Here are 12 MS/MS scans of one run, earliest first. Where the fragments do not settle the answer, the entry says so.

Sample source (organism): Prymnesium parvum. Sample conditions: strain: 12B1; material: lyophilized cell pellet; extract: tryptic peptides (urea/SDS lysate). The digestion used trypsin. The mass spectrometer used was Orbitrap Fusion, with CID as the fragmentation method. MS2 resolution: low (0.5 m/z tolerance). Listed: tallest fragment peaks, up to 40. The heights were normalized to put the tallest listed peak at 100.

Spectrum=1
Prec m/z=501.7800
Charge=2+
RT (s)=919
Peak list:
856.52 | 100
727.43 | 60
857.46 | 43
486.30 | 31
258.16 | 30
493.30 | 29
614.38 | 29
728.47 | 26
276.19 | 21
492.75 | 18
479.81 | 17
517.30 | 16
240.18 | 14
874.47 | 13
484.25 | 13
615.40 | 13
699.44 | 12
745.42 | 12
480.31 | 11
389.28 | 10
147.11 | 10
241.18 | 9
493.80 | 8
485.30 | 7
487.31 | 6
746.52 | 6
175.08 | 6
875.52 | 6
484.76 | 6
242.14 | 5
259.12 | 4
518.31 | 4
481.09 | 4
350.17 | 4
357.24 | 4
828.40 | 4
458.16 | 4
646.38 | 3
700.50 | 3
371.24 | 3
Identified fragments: [(147.11, "y1"), (240.18, "b2-H2O"), (258.16, "b2"), (276.19, "y2"), (357.24, "b3"), (371.24, "y3-H2O"), (389.28, "y3"), (486.30, "b4"), (487.31, "b4 iso1"), (492.75, "prec-H2O^2+"), (517.30, "y4"), (518.31, "y4 iso1"), (614.38, "b5"), (615.40, "b5 iso1"), (646.38, "y5"), (699.44, "a6"), (727.43, "b6"), (728.47, "b6 iso1"), (745.42, "y6"), (746.52, "y6 iso1"), (828.40, "a7"), (856.52, "b7"), (857.46, "b7 iso1")]
Candidates:
#1 TRVEQLEK | almost certain, 99%

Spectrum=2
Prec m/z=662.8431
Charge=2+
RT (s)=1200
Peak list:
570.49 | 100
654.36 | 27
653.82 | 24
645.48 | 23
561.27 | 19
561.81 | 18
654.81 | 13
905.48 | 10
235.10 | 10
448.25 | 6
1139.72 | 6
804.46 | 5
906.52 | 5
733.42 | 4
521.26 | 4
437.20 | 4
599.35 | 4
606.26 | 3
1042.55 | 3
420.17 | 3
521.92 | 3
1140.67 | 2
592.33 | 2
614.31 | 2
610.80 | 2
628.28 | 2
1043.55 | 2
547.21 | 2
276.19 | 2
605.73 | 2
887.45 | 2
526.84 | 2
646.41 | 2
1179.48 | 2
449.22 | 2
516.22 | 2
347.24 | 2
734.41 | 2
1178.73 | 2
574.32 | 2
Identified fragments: [(276.19, "y2"), (347.24, "y3"), (420.17, "b4"), (448.25, "y4"), (449.22, "y4 iso1"), (521.26, "b5"), (521.92, "y10^2+"), (561.27, "y11-H2O^2+"), (570.49, "y11^2+"), (574.32, "b6-H2O"), (592.33, "b6"), (628.28, "y6-H2O"), (653.82, "prec-H2O^2+"), (733.42, "y7"), (734.41, "y7 iso1"), (804.46, "y8"), (887.45, "y9-H2O"), (905.48, "y9"), (906.52, "y9 iso1"), (1042.55, "y10"), (1043.55, "y10 iso1"), (1139.72, "y11"), (1140.67, "y11 iso1")]
Candidates:
#1 NAPHTASVVTAEK | almost certain, 99%

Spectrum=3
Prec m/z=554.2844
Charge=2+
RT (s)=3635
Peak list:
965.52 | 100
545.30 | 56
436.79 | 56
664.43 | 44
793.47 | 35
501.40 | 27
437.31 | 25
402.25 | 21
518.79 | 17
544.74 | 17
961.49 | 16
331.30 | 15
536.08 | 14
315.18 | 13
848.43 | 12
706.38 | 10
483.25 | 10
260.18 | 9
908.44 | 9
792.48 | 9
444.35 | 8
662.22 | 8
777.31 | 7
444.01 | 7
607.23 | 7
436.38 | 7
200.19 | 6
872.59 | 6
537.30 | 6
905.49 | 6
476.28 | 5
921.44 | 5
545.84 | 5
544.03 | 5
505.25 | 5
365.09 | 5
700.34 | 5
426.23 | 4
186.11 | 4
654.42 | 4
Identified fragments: [(200.19, "b3"), (260.18, "y2"), (315.18, "b4"), (331.30, "y3"), (402.25, "y4"), (426.23, "b5-H2O"), (483.25, "y9^2+"), (501.40, "y5"), (518.79, "y10^2+"), (545.30, "prec-H2O^2+"), (607.23, "b6"), (664.43, "y6"), (706.38, "b7"), (777.31, "b8"), (793.47, "y7"), (848.43, "b9"), (908.44, "y8"), (961.49, "b10"), (965.52, "y9")]
Candidates:
#1 AAGDEYVAALK | almost certain, 99%

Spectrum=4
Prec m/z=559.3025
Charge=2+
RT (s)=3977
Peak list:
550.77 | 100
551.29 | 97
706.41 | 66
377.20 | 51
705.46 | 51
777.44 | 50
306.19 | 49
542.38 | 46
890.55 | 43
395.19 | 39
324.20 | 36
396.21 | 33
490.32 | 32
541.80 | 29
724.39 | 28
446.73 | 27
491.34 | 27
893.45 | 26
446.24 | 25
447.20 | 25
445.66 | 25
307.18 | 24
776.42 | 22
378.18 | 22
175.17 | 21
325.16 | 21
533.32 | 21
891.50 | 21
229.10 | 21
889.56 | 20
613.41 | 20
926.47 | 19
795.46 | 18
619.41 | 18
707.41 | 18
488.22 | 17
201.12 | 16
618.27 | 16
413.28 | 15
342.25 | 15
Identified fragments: [(175.17, "y1"), (201.12, "a2"), (229.10, "b2"), (306.19, "y2"), (324.20, "b3-H2O"), (342.25, "b3"), (377.20, "y3"), (395.19, "b4-H2O"), (413.28, "b4"), (490.32, "y4"), (550.77, "prec-H2O^2+"), (551.29, "prec-NH3^2+"), (618.27, "y5"), (705.46, "y6"), (724.39, "b7-NH3"), (776.42, "y7"), (795.46, "b8-NH3"), (889.56, "y8"), (926.47, "b9-NH3")]
Candidates:
#1 EVLASQLAMR | almost certain, 99%

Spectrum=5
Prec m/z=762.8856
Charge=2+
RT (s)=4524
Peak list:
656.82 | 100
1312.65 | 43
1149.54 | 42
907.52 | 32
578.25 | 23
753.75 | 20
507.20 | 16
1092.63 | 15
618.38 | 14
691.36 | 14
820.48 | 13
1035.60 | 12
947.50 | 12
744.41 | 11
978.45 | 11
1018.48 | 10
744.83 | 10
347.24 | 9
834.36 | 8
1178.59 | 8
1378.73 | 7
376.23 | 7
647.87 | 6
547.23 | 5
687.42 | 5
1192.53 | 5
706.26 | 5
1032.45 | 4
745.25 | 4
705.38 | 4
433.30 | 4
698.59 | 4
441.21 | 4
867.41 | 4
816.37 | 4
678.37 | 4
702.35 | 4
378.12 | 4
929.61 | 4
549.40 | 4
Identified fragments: [(347.24, "y3"), (376.23, "b3"), (433.30, "b4"), (507.20, "y4"), (547.23, "b6"), (578.25, "y5"), (618.38, "b7"), (647.87, "y13-H2O^2+"), (656.82, "y13^2+"), (687.42, "b8-H2O"), (691.36, "y6"), (705.38, "b8"), (706.26, "y14^2+"), (753.75, "prec-H2O^2+"), (816.37, "b9-H2O"), (820.48, "y7"), (834.36, "b9"), (907.52, "y8"), (929.61, "b10-H2O"), (947.50, "b10"), (978.45, "y9"), (1018.48, "b11"), (1035.60, "y10"), (1092.63, "y11"), (1149.54, "y12"), (1178.59, "b12"), (1312.65, "y13"), (1378.73, "b14")]
Candidates:
#1 IVYGGGASEIAC[Carbamidomethyl]SIK | almost certain, 99%

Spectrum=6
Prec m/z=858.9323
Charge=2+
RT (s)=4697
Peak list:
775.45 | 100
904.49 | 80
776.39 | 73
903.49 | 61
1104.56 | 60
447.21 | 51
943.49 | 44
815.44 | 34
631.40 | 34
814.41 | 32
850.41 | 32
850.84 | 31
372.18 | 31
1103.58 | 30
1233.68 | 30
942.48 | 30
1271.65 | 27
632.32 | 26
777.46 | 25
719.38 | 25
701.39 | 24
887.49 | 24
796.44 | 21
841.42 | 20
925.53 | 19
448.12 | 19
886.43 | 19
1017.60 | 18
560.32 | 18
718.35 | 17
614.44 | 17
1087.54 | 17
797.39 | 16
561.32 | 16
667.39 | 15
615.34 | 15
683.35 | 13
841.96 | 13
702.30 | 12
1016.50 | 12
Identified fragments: [(372.18, "b3"), (447.21, "y4"), (448.12, "y4 iso1"), (560.32, "y5"), (614.44, "b5"), (631.40, "y6"), (683.35, "b6-H2O"), (701.39, "b6"), (702.30, "b6 iso1"), (718.35, "y7"), (775.45, "y8"), (796.44, "b7-H2O"), (814.41, "b7"), (850.41, "prec-H2O^2+"), (886.43, "y9-NH3"), (903.49, "y9"), (925.53, "b8-NH3"), (942.48, "b8"), (1016.50, "y10"), (1103.58, "y11")]
Candidates:
#1 IEELESLQGSAINDAK | almost certain, 99%

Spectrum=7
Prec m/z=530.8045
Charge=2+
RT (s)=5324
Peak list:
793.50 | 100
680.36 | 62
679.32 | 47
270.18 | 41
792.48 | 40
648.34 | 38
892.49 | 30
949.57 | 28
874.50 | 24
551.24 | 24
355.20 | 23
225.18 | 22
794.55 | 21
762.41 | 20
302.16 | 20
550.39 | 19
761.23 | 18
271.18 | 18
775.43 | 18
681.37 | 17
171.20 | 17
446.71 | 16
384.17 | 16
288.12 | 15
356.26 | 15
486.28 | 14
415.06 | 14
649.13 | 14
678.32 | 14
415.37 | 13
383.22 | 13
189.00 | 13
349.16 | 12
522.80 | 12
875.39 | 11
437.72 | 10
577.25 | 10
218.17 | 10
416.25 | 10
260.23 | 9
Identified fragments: [(171.20, "b2"), (218.17, "y2"), (270.18, "b3"), (349.16, "y3"), (355.20, "a4"), (383.22, "b4"), (678.32, "y6")]
Candidates:
#1 IGVIESLMAK | highly likely, 90%

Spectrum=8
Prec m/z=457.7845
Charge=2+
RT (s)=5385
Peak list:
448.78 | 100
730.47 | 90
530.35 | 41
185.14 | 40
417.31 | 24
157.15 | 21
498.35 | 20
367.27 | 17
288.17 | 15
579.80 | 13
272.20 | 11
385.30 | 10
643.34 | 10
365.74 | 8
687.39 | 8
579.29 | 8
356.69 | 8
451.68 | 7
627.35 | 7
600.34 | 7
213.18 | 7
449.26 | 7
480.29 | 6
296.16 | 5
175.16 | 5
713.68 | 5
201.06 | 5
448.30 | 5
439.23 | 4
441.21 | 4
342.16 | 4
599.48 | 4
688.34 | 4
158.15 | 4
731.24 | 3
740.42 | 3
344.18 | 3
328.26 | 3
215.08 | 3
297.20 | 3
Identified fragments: [(157.15, "a2 or y1-H2O"), (175.16, "y1"), (185.14, "b2"), (272.20, "b3"), (288.17, "y2"), (365.74, "y6^2+"), (367.27, "b4-H2O"), (385.30, "b4"), (417.31, "y3"), (448.78, "prec-H2O^2+"), (480.29, "b5-H2O"), (498.35, "b5"), (530.35, "y4"), (627.35, "b6"), (643.34, "y5"), (730.47, "y6"), (740.42, "b7")]
Candidates:
#1 ALSLLELR | almost certain, 99%

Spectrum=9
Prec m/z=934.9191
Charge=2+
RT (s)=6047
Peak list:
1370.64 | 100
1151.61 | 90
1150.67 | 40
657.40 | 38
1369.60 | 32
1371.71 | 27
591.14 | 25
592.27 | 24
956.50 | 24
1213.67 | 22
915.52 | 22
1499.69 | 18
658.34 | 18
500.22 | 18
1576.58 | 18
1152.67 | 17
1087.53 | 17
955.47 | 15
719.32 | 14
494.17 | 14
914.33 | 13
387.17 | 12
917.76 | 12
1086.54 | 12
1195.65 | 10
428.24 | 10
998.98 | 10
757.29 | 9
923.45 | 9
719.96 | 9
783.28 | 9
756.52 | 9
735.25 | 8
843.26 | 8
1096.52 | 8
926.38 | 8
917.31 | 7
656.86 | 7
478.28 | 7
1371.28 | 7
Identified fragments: [(478.28, "y4"), (500.22, "b5"), (783.28, "b8"), (843.26, "y16^2+"), (914.33, "b9"), (955.47, "y9"), (1086.54, "y10"), (1369.60, "y13")]
Candidates:
#1 IAGEEPDAMGSDMSAIFK | highly likely, 90%

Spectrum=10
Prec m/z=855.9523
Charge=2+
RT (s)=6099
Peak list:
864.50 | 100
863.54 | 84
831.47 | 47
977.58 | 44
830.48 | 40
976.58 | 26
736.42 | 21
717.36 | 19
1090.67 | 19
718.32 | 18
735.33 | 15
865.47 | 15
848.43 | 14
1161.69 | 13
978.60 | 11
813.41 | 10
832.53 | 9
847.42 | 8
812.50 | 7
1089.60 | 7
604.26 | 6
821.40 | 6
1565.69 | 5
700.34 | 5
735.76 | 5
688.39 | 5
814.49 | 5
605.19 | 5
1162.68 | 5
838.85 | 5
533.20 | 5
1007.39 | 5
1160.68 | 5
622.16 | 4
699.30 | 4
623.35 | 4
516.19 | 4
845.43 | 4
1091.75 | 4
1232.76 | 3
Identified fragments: [(533.20, "b6-H2O"), (604.26, "b7-H2O"), (622.16, "b7"), (717.36, "b8-H2O"), (735.33, "b8"), (812.50, "y17^2+"), (830.48, "b9-H2O"), (845.43, "y9-H2O"), (848.43, "b9"), (863.54, "y9"), (976.58, "y10"), (1089.60, "y11"), (1160.68, "y12")]
Candidates:
#1 SSFASAALLPTSGAFGVK | highly likely, 90%

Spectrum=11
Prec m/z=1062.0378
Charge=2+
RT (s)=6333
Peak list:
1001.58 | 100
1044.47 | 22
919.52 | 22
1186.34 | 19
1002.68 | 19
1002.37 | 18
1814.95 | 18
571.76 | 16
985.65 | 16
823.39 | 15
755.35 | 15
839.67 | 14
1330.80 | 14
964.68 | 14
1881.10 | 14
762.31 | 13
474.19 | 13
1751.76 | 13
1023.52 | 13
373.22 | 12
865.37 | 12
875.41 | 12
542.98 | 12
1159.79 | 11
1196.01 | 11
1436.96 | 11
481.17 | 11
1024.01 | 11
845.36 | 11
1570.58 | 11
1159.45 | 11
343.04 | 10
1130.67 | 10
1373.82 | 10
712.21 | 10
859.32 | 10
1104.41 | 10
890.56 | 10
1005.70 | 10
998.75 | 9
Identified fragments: [(964.68, "b9"), (1001.58, "y9"), (1159.79, "y11"), (1373.82, "b14")]
Candidates:
#1 VLGVDYFGLSAPGPEVFEAR | about even, 60%
#2 another sequence or form | about even, 40%

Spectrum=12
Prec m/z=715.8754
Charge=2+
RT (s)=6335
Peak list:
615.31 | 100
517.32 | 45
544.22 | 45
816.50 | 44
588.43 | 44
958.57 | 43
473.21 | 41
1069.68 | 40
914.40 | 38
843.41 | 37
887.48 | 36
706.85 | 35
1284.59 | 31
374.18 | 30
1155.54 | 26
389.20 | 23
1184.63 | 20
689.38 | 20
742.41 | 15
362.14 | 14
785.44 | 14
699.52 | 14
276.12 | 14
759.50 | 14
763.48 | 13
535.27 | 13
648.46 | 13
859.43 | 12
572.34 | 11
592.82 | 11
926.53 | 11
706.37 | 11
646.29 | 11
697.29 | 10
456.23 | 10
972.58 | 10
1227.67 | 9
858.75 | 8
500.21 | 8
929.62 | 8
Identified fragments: [(276.12, "y2"), (362.14, "b3"), (535.27, "y11^2+"), (572.34, "b5"), (592.82, "y12^2+"), (689.38, "y7"), (706.85, "prec-H2O^2+"), (742.41, "b7"), (785.44, "a8 or y8-NH3"), (859.43, "y9"), (972.58, "y10"), (1069.68, "y11"), (1155.54, "b12"), (1184.63, "y12"), (1284.59, "b13")]
Candidates:
#1 VFDPLGLADLGGEK | almost certain, 99%